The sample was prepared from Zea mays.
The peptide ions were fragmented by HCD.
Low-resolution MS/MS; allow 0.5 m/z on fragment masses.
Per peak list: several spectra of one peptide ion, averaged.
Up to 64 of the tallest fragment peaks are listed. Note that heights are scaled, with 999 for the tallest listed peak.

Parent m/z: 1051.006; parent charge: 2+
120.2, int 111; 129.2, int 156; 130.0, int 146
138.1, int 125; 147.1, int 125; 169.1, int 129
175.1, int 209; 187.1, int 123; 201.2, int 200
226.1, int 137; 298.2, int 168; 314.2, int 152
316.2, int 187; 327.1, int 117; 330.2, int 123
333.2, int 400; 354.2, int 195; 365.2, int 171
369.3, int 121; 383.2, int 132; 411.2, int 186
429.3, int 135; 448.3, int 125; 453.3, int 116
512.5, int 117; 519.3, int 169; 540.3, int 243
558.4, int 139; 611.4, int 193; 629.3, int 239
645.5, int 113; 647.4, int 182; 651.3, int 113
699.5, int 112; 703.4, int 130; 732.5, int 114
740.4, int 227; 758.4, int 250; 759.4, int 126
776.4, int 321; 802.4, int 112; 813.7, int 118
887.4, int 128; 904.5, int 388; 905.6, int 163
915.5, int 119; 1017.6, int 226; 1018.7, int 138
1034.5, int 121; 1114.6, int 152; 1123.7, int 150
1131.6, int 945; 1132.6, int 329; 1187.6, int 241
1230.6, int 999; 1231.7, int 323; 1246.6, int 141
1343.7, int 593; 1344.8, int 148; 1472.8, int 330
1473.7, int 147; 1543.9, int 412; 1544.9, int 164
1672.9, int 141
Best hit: EGELEAEIVNLQEQADSAR (very strong, 99%)
Calculated monoisotopic mass: 2099.9971 Da; Matched intensity: 70%; Order not shown by the fragments: E1-G2, S17-A18
Fragment ions: 169.1 b2-H2O, 175.1 y1, 187.1 b2, 298.2 b3-H2O, 316.2 b3, 333.2 y3, 411.2 b4-H2O, 429.3 b4, 448.3 y4, 519.3 y5, 540.3 b5-H2O, 558.4 b5, 611.4 b6-H2O, 629.3 b6, 647.4 y6, 740.4 b7-H2O, 758.4 b7, 776.4 y7, 887.4 y8-NH3, 904.5 y8, 905.6 y8 M+1, 1017.6 y9, 1018.7 y9 M+1, 1114.6 y10-NH3, 1131.6 y10, 1132.6 y10 M+1, 1230.6 y11, 1231.7 y11 M+1, 1343.7 y12, 1344.8 y12 M+1, 1472.8 y13, 1473.7 y13 M+1, 1543.9 y14, 1544.9 y14 M+1, 1672.9 y15